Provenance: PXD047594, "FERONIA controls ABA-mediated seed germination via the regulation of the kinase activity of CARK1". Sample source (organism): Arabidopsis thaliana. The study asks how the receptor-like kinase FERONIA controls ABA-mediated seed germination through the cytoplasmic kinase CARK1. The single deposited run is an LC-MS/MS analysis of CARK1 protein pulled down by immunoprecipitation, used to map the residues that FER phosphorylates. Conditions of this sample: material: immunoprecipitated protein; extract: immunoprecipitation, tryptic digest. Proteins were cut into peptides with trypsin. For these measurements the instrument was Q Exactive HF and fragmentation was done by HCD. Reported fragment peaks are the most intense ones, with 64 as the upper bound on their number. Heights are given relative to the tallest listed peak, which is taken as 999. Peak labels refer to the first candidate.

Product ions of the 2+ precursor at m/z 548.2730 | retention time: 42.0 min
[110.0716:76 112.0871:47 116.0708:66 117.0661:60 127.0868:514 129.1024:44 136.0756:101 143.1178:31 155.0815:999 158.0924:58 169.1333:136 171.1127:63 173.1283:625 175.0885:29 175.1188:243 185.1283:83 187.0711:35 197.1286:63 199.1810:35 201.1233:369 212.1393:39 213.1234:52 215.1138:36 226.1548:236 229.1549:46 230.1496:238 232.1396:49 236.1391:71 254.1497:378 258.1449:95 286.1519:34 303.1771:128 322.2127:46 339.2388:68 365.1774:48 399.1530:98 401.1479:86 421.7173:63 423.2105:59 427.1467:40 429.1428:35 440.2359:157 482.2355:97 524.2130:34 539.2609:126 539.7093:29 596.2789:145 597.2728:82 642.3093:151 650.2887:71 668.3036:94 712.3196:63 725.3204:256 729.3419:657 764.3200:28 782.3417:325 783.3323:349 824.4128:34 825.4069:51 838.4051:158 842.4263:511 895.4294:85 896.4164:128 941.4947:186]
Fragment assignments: 175.1188 y1 +R | 232.1396 y2 +G | 482.2355 y4 +SY | 539.2609 y5 +G | 668.3036 y6 +E | 725.3204 y7 +G | 838.4051 y8 +I | 258.1449 b2 +[Carbamidomethyl]-SL | 158.0924 y1-NH3 | 215.1138 y2-NH3 | 650.2887 y6-H2O | 117.0661 a1 | 230.1496 a2 | 112.0871 imm(R-NH3) | 136.0756 imm(Y)
Best hit: [Carbamidomethyl]-SLIGEGSYGR - low, 50% / SLIGE[Carbamidomethyl]GSYGR - very low, 20% / something unlisted - very low, 30%
The doubt is over which residue is modified.
Observed mass: 1094.531 Da